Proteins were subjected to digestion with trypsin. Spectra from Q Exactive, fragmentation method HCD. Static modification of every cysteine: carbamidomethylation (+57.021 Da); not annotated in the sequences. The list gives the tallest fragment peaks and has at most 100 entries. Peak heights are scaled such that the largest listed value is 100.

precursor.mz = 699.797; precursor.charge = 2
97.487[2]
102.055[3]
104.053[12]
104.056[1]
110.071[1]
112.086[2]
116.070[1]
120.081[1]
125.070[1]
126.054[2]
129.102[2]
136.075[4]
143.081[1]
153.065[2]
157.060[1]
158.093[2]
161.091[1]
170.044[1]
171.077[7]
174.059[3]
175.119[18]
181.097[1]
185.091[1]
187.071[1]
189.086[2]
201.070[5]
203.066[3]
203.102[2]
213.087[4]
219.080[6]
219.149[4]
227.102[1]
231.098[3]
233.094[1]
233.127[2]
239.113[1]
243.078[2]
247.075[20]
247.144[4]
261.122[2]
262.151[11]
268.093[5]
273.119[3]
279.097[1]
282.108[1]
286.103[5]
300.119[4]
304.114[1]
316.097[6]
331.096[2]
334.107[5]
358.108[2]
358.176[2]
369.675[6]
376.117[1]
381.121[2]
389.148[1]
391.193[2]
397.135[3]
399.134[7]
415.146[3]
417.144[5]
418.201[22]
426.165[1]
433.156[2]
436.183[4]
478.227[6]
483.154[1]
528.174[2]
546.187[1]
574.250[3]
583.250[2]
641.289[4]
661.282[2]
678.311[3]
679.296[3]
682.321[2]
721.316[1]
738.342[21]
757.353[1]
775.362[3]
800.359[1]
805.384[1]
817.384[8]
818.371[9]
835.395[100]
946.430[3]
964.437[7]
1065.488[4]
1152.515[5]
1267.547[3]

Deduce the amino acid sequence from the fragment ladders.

For the precursor at m/z 699.797 in charge state 2+, the neutral mass is 1397.579 Da.

Reading from the C-terminal end, the y series starts at water plus a proton (19.018):
y1 175.119: +156.101 = R
y2 262.151: +87.032 = S
y3 391.193: +129.042 = E
y4 478.227: +87.034 = S
y5 641.289: +163.062 = Y
y6 738.342: +97.053 = P
y7 835.395: +97.053 = P
y8 964.437: +129.042 = E
y9 1065.488: +101.051 = T
y10 1152.515: +87.027 = S
y11 1267.547: +115.032 = D
From: last y ion; to: whole peptide (MH+); difference: 131.04 = M

Start at 1.007 (a proton) and follow the b series from the N-terminus:
b2 247.075: +246.068 = a mass that would fit D + M
b3 334.107: +87.032 = S

Peptide matched to the spectrum: MDSTEPPYSESR, computed mass 1397.577 Da.

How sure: 99%
Ions assigned:
102.06: immonium E
104.05: immonium M
112.09: immonium R-NH3
136.08: immonium Y
158.09: y1-NH3
161.09: internal-ST-CO
171.08: internal-ST-H2O
175.12: y1
189.09: internal-ST
203.07: internal-DS
203.10: internal-TE-CO
213.09: internal-TE-H2O
219.08: a2
227.10: internal-EP
231.10: internal-TE
233.13: internal-PY-CO
247.08: b2
261.12: internal-PY
262.15: y2
286.10: internal-DST-H2O
304.11: internal-DST
316.10: b3-H2O
334.11: b3
358.18: internal-PPY
369.68: y6++
391.19: y3
417.14: b4-H2O
418.20: y7++
433.16: internal-DSTE
478.23: y4
546.19: b5-H2O
574.25: internal-PPYSE
641.29: y5
661.28: internal-PPYSES
721.32: y6-NH3
738.34: y6
817.38: y7-H2O
818.37: y7-NH3
835.40: y7
946.43: y8-H2O
964.44: y8
1065.49: y9
1152.52: y10
1267.55: y11